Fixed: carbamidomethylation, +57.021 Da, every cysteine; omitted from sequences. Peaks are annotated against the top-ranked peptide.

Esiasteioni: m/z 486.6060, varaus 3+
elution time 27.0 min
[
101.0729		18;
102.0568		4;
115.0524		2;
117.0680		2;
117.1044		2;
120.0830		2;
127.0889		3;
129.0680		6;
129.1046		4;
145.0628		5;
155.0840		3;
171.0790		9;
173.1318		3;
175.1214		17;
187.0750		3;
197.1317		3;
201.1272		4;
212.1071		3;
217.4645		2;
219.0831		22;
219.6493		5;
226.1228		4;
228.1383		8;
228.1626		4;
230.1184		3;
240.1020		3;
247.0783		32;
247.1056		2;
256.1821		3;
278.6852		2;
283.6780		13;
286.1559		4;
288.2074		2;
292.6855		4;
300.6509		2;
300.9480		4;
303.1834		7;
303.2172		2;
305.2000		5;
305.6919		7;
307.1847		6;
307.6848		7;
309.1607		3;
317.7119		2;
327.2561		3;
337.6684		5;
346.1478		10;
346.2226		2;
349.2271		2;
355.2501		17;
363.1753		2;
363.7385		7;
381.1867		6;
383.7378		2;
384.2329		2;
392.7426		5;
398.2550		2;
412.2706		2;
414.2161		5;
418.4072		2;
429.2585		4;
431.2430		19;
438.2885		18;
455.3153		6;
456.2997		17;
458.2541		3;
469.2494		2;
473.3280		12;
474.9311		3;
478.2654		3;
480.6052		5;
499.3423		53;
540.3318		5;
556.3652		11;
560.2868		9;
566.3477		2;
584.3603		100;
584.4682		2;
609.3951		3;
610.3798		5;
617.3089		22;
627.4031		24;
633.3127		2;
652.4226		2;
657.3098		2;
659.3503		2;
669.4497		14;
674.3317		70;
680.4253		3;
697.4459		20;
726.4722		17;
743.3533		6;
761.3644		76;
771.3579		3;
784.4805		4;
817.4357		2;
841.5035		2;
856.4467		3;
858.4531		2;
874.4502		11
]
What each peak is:
m/z 175.1214: y1 +R
m/z 303.1834: y2 +Q
m/z 431.2430: y3 +Q
m/z 560.2868: y4 +E
m/z 617.3089: y5 +G
m/z 309.1607: y5^2
m/z 674.3317: y6 +G
m/z 337.6684: y6^2
m/z 761.3644: y7 +S
m/z 381.1867: y7^2
m/z 874.4502: y8 +L
m/z 256.1821: b2 +RV
m/z 355.2501: b3 +V
m/z 456.2997: b4 +T
m/z 584.3603: b5 +Q
m/z 292.6855: b5^2
m/z 697.4459: b6 +L
m/z 349.2271: b6^2
m/z 784.4805: b7 +S
m/z 392.7426: b7^2
m/z 841.5035: b8 +G
m/z 286.1559: y2-17
m/z 414.2161: y3-17
m/z 657.3098: y6-17
m/z 743.3533: y7-18
m/z 856.4467: y8-18
m/z 438.2885: b4-18
m/z 219.6493: b4-18^2
m/z 566.3477: b5-18
m/z 283.6780: b5-18^2
m/z 680.4253: b6-17
m/z 383.7378: b7-18^2
m/z 384.2329: b7-17^2
m/z 327.2561: a3
m/z 556.3652: a5
m/z 669.4497: a6
m/z 480.6052: prec-18^3
m/z 115.0524: int. GG
m/z 117.0680: int. SG-28
m/z 145.0628: int. SG
m/z 173.1318: int. VT-28
m/z 187.0750: int. GE
m/z 201.1272: int. VT
m/z 212.1071: int. TQ-18
m/z 230.1184: int. TQ
m/z 101.0729: immonium Q
m/z 102.0568: immonium E
Sequences that fit:
1. RVVTQLSGGEQQR - confident, 99%
PTMs: none
Chemical formula: C59H104N22O21
Precursor mass error: +14.7 ppm
Explained intensity: 64%
Bond coverage: 11 of 12
From protein: ABC transporter ATP-binding protein (yclH, A0A1D2LP82)
Residues: 138-150
Protein's organism: Brochothrix thermosphacta
Order taken from the database: R1-V2

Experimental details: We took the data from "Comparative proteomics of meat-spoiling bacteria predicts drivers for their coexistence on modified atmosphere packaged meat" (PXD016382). The sample: material: bacterial cells; medium: meat simulation medium; time: exponential growth phase. Protease used: trypsin. The instrument was Q Exactive HF-X, and the fragmentation method was HCD.